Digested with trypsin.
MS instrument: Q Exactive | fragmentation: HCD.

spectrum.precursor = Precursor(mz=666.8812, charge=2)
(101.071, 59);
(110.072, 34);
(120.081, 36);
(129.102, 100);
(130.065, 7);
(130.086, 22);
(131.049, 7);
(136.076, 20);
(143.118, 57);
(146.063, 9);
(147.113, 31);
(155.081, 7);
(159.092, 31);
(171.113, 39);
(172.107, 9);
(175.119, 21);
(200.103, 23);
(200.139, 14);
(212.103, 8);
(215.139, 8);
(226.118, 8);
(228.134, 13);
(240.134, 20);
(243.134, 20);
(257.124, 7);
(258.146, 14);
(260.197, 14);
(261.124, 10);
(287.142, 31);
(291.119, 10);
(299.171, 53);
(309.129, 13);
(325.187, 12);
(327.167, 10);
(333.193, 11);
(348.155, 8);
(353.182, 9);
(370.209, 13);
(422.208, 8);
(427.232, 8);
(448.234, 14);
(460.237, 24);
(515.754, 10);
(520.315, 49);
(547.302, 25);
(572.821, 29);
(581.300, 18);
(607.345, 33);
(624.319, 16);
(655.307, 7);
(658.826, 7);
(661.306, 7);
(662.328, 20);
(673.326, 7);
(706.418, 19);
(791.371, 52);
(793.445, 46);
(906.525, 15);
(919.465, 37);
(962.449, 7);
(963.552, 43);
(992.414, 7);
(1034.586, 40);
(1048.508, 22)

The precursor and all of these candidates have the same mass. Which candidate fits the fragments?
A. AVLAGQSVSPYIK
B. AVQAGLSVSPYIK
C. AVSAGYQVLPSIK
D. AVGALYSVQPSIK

Best fit: B

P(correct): 0.99
Interpreted peaks:
101.071	imm. Q
129.102	y1-H2O
130.086	y1-NH3
136.076	imm. Y
143.118	a2
147.113	y1
171.113	b2
240.134	int. GLS-H2O
257.124	int. QAG
258.146	int. GLS
260.197	y2
299.171	b3
348.155	int. SPY
353.182	b4-NH3
370.209	b4
427.232	b5
520.315	y4
572.821	y11-H2O(2+)
607.345	y5
706.418	y6
793.445	y7
906.525	y8
963.552	y9
1034.586	y10